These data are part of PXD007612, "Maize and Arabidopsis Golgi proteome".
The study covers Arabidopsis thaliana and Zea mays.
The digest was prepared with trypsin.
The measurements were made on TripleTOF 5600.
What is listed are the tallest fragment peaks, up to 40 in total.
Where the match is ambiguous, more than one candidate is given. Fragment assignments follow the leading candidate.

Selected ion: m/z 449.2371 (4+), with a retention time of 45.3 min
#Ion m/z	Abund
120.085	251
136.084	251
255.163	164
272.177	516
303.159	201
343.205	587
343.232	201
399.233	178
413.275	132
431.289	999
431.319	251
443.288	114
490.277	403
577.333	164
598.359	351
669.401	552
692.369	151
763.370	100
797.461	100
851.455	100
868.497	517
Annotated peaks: Imm-F at 120.09, y2 at 272.18, y3 at 343.21, b8^2 at 399.23, y4 at 490.28, b6 at 598.36, b7 at 669.40, y7 at 763.37, b8 at 797.46, b9-NH3 at 851.46, b9 at 868.50
Candidates, best first: {"GGLKEIAQAYADSFAPR": "very strong"}
Formula: C80H124N22O25
Monoisotopic mass: 1792.9108 Da
Mass error: +4.7 ppm
Cleavages seen: 8 of 16
Order taken from the database: G1-I6, A11-S13, P16-R17